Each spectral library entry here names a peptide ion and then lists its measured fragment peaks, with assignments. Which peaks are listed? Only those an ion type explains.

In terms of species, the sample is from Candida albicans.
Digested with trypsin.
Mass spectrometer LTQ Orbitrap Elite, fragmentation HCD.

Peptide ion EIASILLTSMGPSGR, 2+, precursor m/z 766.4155
173.1296 (24) int(SI-CO)
175.1204 (18) y1
199.1816 (17) int(IL-CO)
201.1247 (29) int(SI)
215.1404 (93) a2
225.1243 (14) b2-H2O
227.1769 (15) int(IL)
243.1351 (46) b2
254.1512 (24) int(IAS-H2O)
272.1620 (12) int(IAS)
296.1619 (20) b3-H2O
314.1721 (19) b3
383.1945 (55) b4-H2O
401.2064 (22) b4
416.2289 (22) y4
473.2494 (48) y5
496.2800 (33) b5-H2O
514.2913 (15) b5
604.2865 (24) y6
691.3229 (46) y7
792.3716 (100) y8
905.4564 (89) y9
1018.5423 (97) y10
1131.6257 (22) y11
1218.6604 (26) y12
1289.6946 (28) y13
Probability correct: 99%